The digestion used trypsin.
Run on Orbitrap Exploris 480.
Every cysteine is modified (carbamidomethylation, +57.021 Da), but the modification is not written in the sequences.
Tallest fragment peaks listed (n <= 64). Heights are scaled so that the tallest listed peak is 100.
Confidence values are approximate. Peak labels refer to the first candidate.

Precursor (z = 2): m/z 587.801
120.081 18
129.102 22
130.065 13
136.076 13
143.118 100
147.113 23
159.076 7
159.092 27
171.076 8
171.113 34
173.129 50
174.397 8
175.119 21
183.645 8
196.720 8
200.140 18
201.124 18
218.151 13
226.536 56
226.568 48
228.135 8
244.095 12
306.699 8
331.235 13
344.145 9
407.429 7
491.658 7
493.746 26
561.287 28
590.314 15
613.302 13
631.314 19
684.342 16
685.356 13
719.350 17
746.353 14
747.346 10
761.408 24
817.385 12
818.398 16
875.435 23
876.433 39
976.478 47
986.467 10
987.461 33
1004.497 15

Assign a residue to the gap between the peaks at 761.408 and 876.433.
The gap comes to 115.025. The residue that fits is aspartate (D), residue mass 115.027.

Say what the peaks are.
y_1 +K 147.113; y_2 +A 218.151; y_3 +L 331.235; y_5 +DD 561.287; y_7 +SI 761.408; y_8 +D 876.433; y_9 +Q 1004.497; b_2 +AV 171.113; y_1-H2O 129.102; y_2-H2O 200.140; y_2-NH3 201.124; y_9-NH3 987.461; y_9-H2O++ 493.746; a_2 143.118; IDD internal 344.145

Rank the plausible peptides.
AVQDSIDDLAK (prob. 0.99)